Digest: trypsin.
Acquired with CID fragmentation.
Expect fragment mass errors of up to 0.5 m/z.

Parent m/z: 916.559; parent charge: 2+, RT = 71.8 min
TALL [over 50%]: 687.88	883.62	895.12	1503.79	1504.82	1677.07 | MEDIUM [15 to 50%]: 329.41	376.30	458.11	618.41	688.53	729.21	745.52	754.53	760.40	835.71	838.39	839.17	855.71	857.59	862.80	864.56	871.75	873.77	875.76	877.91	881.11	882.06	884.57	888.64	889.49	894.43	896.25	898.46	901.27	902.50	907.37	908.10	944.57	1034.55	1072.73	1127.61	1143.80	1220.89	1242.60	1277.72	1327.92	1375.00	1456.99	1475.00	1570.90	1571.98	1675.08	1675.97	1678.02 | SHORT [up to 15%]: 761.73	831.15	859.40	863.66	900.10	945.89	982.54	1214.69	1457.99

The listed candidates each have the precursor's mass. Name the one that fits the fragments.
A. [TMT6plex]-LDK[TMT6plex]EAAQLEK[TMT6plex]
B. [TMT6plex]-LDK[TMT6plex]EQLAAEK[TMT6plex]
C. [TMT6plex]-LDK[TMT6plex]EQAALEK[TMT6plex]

[TMT6plex]-LDK[TMT6plex]EQAALEK[TMT6plex], option C. b and y ions matched to peaks: 12 for A, 12 for B and 15 for C.

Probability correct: 99%
What each peak is: {"y1": 376.30, "b2": 458.11, "y3": 618.41, "y8 2+": 687.88, "b9 2+": 729.21, "y9 2+": 745.52, "y5": 760.40, "y6": 888.64, "parent-H2O 2+": 907.37, "b4": 944.57, "b5": 1072.73, "b6": 1143.80, "b7": 1214.69, "b8": 1327.92, "y8": 1375.00, "b9": 1456.99, "b9 13C": 1457.99}